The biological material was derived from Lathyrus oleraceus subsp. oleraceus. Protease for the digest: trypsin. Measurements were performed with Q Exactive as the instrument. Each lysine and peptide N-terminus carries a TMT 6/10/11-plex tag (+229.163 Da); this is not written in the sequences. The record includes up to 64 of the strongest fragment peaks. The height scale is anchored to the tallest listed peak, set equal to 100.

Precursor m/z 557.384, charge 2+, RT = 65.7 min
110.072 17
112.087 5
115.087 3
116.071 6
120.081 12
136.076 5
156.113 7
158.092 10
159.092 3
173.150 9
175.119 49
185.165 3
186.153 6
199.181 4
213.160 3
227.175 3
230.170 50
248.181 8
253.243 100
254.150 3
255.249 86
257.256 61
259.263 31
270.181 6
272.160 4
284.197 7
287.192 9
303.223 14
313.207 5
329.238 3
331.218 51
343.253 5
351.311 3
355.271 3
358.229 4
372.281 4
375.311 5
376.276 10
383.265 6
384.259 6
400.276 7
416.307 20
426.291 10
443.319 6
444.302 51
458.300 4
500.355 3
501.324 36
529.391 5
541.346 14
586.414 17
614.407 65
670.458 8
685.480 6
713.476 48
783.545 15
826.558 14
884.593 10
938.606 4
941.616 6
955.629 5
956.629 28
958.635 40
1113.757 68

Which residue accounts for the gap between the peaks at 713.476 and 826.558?
The observed gap, 113.082, agrees with the residue mass of leucine or isoleucine (L/I), 113.084.

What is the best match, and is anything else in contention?
TLGLVLLR (confidence 99%)

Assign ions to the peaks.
{"175.119": "y1", "500.355": "y4", "670.458": "y6", "783.545": "y7", "331.218": "b1", "444.302": "b2", "501.324": "b3", "614.407": "b4", "713.476": "b5", "826.558": "b6", "158.092": "y1-NH3", "384.259": "y3-NH3", "426.291": "b2-H2O", "303.223": "a1", "416.307": "a2", "586.414": "a4", "685.480": "a5", "1113.757": "precursor", "270.181": "int GLV", "284.197": "int LGL", "383.265": "int LGLV", "112.087": "imm(R-NH3)", "230.170": "cleaved tag"}

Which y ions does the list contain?
y1, y4, y6 and y7.

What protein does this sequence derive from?
Small nuclear ribonucleoprotein-associated protein (KIW84_020382, A0A9D5B7A1, Pisum sativum), residues 69 to 76.

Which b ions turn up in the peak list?
b1, b2, b3, b4, b5 and b6.